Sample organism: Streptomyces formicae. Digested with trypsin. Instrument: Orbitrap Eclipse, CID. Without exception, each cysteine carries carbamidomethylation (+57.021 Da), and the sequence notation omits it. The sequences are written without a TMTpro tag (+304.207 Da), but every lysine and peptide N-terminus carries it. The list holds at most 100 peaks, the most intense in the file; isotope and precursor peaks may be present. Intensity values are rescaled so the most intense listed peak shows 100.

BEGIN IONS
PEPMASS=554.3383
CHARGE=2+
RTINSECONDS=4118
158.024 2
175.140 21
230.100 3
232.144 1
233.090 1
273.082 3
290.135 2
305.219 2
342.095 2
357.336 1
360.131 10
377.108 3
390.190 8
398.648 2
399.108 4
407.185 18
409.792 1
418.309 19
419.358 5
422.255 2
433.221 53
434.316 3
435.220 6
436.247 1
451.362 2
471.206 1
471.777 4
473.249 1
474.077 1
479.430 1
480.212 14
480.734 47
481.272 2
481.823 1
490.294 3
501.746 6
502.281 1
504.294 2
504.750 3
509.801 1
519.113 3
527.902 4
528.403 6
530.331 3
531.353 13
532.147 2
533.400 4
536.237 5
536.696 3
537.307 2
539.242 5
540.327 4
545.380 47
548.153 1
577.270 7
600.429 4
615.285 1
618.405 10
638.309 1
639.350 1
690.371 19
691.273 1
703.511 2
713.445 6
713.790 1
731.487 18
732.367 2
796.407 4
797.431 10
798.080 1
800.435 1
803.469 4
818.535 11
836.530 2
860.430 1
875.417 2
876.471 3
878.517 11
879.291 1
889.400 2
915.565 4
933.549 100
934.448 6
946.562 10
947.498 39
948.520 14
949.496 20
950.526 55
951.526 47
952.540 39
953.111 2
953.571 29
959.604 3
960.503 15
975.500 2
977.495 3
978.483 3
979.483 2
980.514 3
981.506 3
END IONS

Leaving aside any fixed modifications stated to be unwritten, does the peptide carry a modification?
No, nothing to report.

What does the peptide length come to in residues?
Number of residues: 7.

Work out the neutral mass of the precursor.
Computed: 1106.662 Da. Method: (m/z − 1.00728) × 2.

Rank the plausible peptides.
  LLSISDR, almost certain

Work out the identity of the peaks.
290.135 = y2, 418.309 = b1, 577.270 = y5, 618.405 = b3, 690.371 = y6, 731.487 = b4, 818.535 = b5, 915.565 = b6-H2O, 933.549 = b6

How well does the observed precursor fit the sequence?
The expected m/z is 554.3383, making the error 0.0 ppm.

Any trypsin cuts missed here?
None were missed.

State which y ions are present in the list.
y2, y5 and y6.

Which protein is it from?
Cell division protein FtsZ (ftsZ, A0A291Q5K3), residues 166 to 172.